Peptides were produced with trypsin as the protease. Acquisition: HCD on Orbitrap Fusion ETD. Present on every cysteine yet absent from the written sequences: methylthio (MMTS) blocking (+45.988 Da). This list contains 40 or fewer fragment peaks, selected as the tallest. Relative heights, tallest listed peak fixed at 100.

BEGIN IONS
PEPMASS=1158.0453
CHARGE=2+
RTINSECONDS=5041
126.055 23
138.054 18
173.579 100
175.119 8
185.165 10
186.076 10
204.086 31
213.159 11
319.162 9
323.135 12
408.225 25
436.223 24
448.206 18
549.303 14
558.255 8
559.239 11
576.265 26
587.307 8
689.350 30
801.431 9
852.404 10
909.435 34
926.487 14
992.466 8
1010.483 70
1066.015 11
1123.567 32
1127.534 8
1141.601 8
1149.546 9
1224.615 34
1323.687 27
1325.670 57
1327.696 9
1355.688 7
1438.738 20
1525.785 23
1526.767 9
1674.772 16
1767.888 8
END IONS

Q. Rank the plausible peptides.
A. {"VLENGQCSLTTITGYLQEDGK": 0.99}

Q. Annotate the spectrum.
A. 185.165 a2, 213.159 b2, 319.162 y3, 448.206 y4, 558.255 y5-H2O, 559.239 y5-NH3, 576.265 y5, 689.350 y6, 909.435 y8, 992.466 y9-H2O, 1010.483 y9, 1123.567 y10, 1149.546 prec-NH3++, 1224.615 y11, 1325.670 y12, 1438.738 y13, 1525.785 y14, 1674.772 y15